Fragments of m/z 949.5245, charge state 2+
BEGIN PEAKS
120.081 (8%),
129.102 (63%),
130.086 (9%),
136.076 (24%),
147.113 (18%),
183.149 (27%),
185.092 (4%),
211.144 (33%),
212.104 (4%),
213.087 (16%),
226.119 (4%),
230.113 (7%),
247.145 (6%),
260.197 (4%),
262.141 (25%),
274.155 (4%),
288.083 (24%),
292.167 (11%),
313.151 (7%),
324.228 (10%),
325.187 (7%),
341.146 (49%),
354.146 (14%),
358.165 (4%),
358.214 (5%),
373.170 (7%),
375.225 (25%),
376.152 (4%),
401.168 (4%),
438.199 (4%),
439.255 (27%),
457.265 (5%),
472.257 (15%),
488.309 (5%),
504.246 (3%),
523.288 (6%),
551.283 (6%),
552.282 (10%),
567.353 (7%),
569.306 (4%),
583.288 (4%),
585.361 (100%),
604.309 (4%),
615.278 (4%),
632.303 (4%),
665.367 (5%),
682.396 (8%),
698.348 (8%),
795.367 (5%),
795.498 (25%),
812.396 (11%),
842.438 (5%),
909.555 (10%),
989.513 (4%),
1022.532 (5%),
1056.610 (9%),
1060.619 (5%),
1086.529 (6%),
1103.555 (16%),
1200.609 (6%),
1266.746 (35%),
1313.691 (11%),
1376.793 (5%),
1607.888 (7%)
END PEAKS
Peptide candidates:
  KYPDQPLFNPIPLLDK	99%
Modifications: none
Formula: C91H140N20O24
Monoisotopic mass: 1897.0349 Da
Error: -0.3 ppm
Bonds covered: 12 of 15
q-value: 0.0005
Observed mass: 1897.034 Da
Residues the ladder does not order: K1-Y2, P3-D4, P6-L7
Peak annotations:
BEGIN PEAKS
120.081 (8%) "imm(F)",
129.102 (63%) "y1-H2O",
130.086 (9%) "y1-NH3",
136.076 (24%) "imm(Y)",
147.113 (18%) "y1",
183.149 (27%) "int. PL-CO",
185.092 (4%) "int. PD-CO",
211.144 (33%) "int. PL",
212.104 (4%) "int. NP",
213.087 (16%) "int. PD",
226.119 (4%) "int. QP",
230.113 (7%) "?",
247.145 (6%) "?",
260.197 (4%) "?",
262.141 (25%) "y2",
274.155 (4%) "b2-H2O",
288.083 (24%) "?",
292.167 (11%) "b2",
313.151 (7%) "?",
324.228 (10%) "int. IPL",
325.187 (7%) "int. NPI",
341.146 (49%) "int. PDQ",
354.146 (14%) "?",
358.165 (4%) "?",
358.214 (5%) "int. PLF",
373.170 (7%) "?",
375.225 (25%) "y3",
376.152 (4%) "int. YPD",
401.168 (4%) "?",
438.199 (4%) "int. PDQP",
439.255 (27%) "int. PLLD",
457.265 (5%) "?",
472.257 (15%) "int. PLFN",
488.309 (5%) "y4",
504.246 (3%) "b4",
523.288 (6%) "?",
551.283 (6%) "int. PDQPL",
552.282 (10%) "b9++",
567.353 (7%) "y5-H2O",
569.306 (4%) "int. PLFNP",
583.288 (4%) "?",
585.361 (100%) "y5",
604.309 (4%) "a5",
615.278 (4%) "b5-NH3",
632.303 (4%) "b5",
665.367 (5%) "?",
682.396 (8%) "int. PLFNPI",
698.348 (8%) "int. PDQPLF",
795.367 (5%) "?",
795.498 (25%) "y7",
812.396 (11%) "?",
842.438 (5%) "b7",
909.555 (10%) "?",
989.513 (4%) "b8",
1022.532 (5%) "?",
1056.610 (9%) "y9",
1060.619 (5%) "?",
1086.529 (6%) "b9-NH3",
1103.555 (16%) "b9",
1200.609 (6%) "b10",
1266.746 (35%) "y11",
1313.691 (11%) "b11",
1376.793 (5%) "y12-H2O",
1607.888 (7%) "?"
END PEAKS

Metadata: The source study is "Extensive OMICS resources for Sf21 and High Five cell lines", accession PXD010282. Species in the dataset: Spodoptera frugiperda and Trichoplusia ni. For digestion, trypsin was used. Fragment peaks have been charge-reduced to 1+ wherever their charge could be determined.